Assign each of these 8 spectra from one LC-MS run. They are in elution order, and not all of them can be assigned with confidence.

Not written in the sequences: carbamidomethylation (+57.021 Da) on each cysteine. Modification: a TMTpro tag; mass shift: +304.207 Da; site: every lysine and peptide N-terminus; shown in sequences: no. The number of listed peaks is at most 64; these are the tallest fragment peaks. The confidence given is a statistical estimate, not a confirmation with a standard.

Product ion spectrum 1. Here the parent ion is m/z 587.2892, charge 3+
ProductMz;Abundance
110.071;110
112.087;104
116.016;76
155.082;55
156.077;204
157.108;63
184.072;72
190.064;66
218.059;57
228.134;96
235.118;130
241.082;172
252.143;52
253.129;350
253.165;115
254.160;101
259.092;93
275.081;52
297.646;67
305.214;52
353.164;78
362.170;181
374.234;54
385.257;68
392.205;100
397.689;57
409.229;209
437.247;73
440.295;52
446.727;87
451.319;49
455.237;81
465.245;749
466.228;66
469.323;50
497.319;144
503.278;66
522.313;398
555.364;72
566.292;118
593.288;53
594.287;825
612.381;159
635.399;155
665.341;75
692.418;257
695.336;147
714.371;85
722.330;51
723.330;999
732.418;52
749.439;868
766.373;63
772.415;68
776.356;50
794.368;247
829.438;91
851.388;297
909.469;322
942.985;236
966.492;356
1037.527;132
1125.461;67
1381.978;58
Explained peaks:
y(1) +H 156.077
y(2) +P 253.129
y(3) +R 409.229
y(4) +L 522.313
y(5) +L 635.399
y(6) +G 692.418
y(7) +G 749.439
y(8) +C 909.469
y(8)^2 455.237
y(9) +G 966.492
y(10) +A 1037.527
b(1) +C 465.245
b(2) +E 594.287
b(3) +E 723.330
b(4) +A 794.368
b(5) +G 851.388
b(8) +CGG 1125.461
y(2)-H2O 235.118
y(3)-NH3 392.205
y(7)-NH3 732.418
y(8)-NH3^2 446.727
b(4)-H2O 776.356
a(1) 437.247
a(2) 566.292
a(3) 695.336
a(4) 766.373
internal-GC-CO 190.064
internal-GC 218.059
internal-GGL 228.134
internal-EE-H2O 241.082
internal-RP 254.160
internal-EE 259.092
internal-GCG 275.081
internal-GLLR 440.295
H immonium 110.071
R-NH3 immonium 112.087
cleaved tag 305.214
Putative IDs: {"CEEAGCGGLLRPH": 0.99}
Precursor mass error: -0.5 ppm
Bonds covered: 12 of 12
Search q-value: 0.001

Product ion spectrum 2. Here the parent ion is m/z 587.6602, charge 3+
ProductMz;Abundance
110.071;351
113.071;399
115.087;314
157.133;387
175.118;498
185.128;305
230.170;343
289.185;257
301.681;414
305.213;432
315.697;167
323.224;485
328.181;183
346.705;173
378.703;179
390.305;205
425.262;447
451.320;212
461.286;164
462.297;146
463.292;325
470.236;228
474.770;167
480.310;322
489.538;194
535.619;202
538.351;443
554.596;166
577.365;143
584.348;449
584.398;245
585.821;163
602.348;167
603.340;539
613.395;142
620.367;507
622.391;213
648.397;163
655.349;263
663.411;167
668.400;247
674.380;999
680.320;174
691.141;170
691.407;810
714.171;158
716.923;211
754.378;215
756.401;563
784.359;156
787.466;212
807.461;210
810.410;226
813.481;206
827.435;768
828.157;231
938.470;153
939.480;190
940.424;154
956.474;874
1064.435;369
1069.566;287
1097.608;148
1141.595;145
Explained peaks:
y(1) +R 175.118
y(3) +HI 425.262
y(5) +TE 655.349
y(5)^2 328.181
y(6) +T 756.401
y(6)^2 378.703
y(7) +A 827.435
y(8) +E 956.474
y(9) +L 1069.566
b(2) +GT 463.292
b(9)^2 603.340
y(7)-NH3 810.410
y(8)-H2O 938.470
y(8)-NH3^2 470.236
b(3)-NH3 602.348
b(3)-NH3^2 301.681
H immonium 110.071
cleaved tag 305.213
y(8)-H2O 13C 939.480
Putative IDs: {"GTRALEATTEHIR picked at isotope +2": 0.90}
Bonds covered: 9 of 12
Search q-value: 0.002

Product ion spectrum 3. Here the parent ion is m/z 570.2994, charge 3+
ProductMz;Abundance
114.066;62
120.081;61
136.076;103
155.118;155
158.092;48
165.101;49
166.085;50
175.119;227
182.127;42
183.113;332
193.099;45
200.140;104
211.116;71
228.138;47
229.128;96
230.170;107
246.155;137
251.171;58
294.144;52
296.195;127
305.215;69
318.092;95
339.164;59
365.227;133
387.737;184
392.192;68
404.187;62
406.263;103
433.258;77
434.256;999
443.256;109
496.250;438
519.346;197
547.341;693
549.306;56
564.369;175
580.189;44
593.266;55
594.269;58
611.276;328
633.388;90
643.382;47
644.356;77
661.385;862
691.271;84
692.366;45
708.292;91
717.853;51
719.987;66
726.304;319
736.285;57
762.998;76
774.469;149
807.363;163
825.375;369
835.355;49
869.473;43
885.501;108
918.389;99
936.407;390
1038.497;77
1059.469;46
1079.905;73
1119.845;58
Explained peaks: no ion series assigned
Putative IDs: unidentified

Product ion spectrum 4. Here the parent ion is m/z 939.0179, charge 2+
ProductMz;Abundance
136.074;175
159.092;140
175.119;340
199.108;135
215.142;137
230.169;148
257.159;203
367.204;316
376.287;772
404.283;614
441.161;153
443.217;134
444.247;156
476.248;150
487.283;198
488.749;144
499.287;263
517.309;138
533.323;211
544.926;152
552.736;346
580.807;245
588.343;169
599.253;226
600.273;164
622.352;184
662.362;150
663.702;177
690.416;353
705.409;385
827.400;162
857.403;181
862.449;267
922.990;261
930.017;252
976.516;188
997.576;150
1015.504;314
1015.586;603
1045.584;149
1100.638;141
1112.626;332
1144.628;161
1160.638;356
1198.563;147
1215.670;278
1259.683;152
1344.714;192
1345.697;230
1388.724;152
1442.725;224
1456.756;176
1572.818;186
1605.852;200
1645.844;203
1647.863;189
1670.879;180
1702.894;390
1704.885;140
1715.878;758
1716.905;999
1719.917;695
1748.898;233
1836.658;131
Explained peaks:
y(1) +R 175.119
y(5) 517.309
y(10) 1015.586
y(11) +E 1144.628
y(12) +A 1215.670
y(13) +E 1344.714
b(1) +V 404.283
b(2) +E 533.323
b(3) +E 662.362
b(5) +AE 862.449
b(9) 1259.683
b(14) 1702.894
y(2)-NH3 257.159
y(10)-H2O 997.576
y(10)-H2O^2 499.287
a(1) 376.287
parent-H2O^2 930.017
Putative IDs: {"VEEAENIAVTSGVVR": 0.99}
Precursor mass error: -0.7 ppm
Bonds covered: 8 of 14
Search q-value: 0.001

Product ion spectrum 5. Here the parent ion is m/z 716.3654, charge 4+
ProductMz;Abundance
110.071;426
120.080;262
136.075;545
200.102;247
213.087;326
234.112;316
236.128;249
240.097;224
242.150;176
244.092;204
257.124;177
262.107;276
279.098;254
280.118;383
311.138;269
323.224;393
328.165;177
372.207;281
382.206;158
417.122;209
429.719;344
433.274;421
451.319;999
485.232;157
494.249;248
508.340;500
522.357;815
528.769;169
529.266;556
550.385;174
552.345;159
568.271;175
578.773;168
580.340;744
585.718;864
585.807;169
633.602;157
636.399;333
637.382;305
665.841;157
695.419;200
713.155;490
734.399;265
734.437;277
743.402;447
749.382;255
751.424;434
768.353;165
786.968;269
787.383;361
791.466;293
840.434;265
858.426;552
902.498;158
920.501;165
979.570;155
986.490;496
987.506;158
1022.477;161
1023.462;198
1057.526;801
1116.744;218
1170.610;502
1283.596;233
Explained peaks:
y(1) +K 451.319
y(2) +A 522.357
y(3) +N[Deamidated] 637.382
y(4) +N 751.424
b(1) +Q 433.274
b(2) +F 580.340
b(3) +Y 743.402
b(4) +D 858.426
b(5) +Q 986.490
b(6) +A 1057.526
b(7) +L 1170.610
y(4)-NH3 734.399
a(2) 552.345
internal-DDDA 417.122
F immonium 120.080
Y immonium 136.075
Putative IDs: {"QFYDQALQQAVVDDDANN[Deamidated]AK": 0.70, "QFYDQALQQAVVDDDAN[Deamidated]NAK": 0.25}
The doubt is over which residue is modified.

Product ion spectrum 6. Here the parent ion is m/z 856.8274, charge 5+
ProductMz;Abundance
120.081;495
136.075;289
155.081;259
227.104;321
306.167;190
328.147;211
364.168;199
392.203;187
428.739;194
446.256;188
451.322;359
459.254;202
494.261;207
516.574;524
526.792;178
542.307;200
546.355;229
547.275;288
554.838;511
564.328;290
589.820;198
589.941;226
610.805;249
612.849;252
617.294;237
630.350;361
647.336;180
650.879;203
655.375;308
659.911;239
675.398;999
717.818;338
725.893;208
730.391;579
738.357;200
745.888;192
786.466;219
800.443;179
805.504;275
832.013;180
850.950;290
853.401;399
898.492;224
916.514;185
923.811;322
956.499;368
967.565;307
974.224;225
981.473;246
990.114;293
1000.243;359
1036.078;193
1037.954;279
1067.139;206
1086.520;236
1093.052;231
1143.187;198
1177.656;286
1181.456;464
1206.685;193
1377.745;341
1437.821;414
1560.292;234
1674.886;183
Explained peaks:
y(6) 730.391
y(8) +PE 956.499
b(3) +GLA 546.355
b(4) +E 675.398
b(7) +PGS 916.514
b(7)-H2O 898.492
F immonium 120.081
Y immonium 136.075
Putative IDs: {"GLAEPGSFLDYPSTEPQPGPELPPGDGALEPETPM[Oxidation]LPR picked at isotope +1": 0.45, "GLAEPGSFLDYPSTEPQPGPELPPGDGALEPETP[Oxidation]MLPR picked at isotope +1": 0.05, "GLAEPGSFLDYPSTEPQPGPELPPGDGALEPETPMLP[Oxidation]R picked at isotope +1": 0.05}
The doubt is over which residue is modified.

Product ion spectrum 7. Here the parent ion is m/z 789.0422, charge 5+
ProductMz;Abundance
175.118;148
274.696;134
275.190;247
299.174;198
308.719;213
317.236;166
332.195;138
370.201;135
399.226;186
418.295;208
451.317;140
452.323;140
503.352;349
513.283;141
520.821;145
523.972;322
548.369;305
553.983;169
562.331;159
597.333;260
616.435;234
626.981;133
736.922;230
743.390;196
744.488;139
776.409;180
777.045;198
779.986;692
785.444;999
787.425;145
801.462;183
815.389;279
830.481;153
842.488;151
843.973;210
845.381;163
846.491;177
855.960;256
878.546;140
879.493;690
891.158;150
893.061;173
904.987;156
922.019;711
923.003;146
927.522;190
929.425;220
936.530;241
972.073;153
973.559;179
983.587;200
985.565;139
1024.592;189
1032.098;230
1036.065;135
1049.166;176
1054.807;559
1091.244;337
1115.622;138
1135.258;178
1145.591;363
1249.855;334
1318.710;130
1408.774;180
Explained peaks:
y(1) +R 175.118
y(5) 597.333
y(5)^2 299.174
y(10)^2 736.922
y(11)^2 +P 785.444
y(11)^3 523.972
y(13)^2 +CL 922.019
b(2) +VV 503.352
b(3) +L 616.435
b(4) +Q 744.488
b(12)^2 787.425
b(13)^2 +L 843.973
b(14)^2 +A 879.493
b(16)^2 +LV 985.565
b(15)-NH3^2 927.522
internal-PSQDLK 973.559
Putative IDs: {"VVLQVACGAFHSLALVQCLPSQDLKPVPER picked at isotope +1": 0.90}
Bonds covered: 12 of 29
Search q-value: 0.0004

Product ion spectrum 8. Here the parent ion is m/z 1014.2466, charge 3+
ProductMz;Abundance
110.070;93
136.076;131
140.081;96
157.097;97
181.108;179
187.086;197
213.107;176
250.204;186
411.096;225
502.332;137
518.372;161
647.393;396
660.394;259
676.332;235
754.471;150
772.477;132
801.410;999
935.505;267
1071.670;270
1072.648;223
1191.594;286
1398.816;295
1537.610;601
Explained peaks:
y(4) 502.332
y(6) +SA 660.394
y(10) 1071.670
y(13) +VEV 1398.816
b(6)^2 647.393
b(11)^2 935.505
Putative IDs: {"KPVVCTCSTVEVQAVLSALLTR picked at isotope +1": 0.90}
Bonds covered: 6 of 21
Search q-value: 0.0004

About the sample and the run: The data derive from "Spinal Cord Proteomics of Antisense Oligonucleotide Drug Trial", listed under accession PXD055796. Organism of origin: Homo sapiens. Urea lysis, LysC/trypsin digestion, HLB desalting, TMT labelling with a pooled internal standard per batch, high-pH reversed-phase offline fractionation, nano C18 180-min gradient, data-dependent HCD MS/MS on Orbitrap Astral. Proteins were proteolysed with trypsin. For these measurements the instrument was Orbitrap Astral and fragmentation was done by HCD.